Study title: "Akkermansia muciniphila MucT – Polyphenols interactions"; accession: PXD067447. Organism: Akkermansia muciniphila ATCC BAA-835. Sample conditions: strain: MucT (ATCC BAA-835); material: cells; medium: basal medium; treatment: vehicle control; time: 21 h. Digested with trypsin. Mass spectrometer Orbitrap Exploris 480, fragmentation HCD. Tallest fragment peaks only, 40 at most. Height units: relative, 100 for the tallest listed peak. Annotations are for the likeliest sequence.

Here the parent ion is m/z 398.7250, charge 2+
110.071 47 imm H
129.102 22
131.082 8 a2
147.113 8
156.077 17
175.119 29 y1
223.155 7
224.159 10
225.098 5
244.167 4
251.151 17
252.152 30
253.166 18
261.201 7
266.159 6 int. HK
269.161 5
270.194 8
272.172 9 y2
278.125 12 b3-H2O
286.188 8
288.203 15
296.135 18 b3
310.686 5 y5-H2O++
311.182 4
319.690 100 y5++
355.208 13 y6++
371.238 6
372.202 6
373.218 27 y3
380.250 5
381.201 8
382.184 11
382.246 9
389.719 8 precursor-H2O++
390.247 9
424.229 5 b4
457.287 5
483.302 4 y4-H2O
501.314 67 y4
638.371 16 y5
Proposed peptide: SAHKTPR [high]
Calculated monoisotopic mass: 795.4351 Da
Mass error: +0.4 ppm
Matched intensity: 60%
Cleavages seen: 6 of 6
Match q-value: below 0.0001
Protein: ErfK/YbiS/YcfS/YnhG family protein (Amuc_0515, B2UNY3)
Position in protein: 103-109
Organism: Akkermansia muciniphila
Stretches of unproven order: none